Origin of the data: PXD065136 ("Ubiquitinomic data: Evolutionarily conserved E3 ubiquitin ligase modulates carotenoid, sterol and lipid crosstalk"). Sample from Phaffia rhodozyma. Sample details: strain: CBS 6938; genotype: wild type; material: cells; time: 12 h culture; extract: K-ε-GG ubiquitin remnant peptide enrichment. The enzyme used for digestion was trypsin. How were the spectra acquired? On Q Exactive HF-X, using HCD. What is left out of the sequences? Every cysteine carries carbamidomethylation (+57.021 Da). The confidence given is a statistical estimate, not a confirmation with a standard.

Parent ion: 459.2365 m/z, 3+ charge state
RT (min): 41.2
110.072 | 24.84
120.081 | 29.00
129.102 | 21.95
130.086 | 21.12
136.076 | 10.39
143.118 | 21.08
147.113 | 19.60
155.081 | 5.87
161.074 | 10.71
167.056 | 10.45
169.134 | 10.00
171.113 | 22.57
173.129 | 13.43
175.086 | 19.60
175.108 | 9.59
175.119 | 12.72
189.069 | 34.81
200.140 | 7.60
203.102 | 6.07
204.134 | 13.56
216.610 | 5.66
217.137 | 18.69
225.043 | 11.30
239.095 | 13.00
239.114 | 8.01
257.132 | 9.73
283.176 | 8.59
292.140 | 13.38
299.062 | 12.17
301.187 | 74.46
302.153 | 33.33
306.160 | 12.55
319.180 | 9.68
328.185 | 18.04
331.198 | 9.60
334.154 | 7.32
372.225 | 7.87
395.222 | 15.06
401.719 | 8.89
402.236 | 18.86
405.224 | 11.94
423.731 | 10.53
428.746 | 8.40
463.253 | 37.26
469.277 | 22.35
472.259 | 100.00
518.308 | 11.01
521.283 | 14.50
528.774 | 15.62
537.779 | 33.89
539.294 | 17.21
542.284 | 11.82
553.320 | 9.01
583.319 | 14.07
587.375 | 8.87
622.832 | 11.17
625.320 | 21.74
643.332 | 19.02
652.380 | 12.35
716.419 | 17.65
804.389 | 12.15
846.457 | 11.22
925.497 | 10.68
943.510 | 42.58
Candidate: MGIMPGHIHTPGK, 99%
Mods: none
Molecular formula: C60H98N18O15S2
Monoisotopic mass: 1374.6900 Da
Intensity explained: 65%
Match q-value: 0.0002
Source protein: Succinate--CoA ligase [ADP-forming] subunit alpha, mitochondrial (A0A0F7SM56)
Protein positions: 166-178
Species: Phaffia rhodozyma
Order taken from the database: none
Marked peaks:
110.072	imm H
129.102	y1-H2O
130.086	y1-NH3
143.118	internal GI-CO
147.113	y1
155.081	internal PG
161.074	a2
171.113	internal GI
189.069	b2
204.134	y2
239.114	internal HT
283.176	y3-H2O
292.140	internal PGH
301.187	y3
302.153	b3
395.222	y7(2+)
402.236	y4
405.224	internal PGHI
423.731	y8(2+)
463.253	y9-H2O(2+)
472.259	y9(2+)
521.283	y5-H2O
528.774	y10-H2O(2+)
537.779	y10(2+)
539.294	y5
542.284	internal PGHIH
622.832	y12(2+)
643.332	internal PGHIHT
652.380	y6
846.457	y8
925.497	y9-H2O
943.510	y9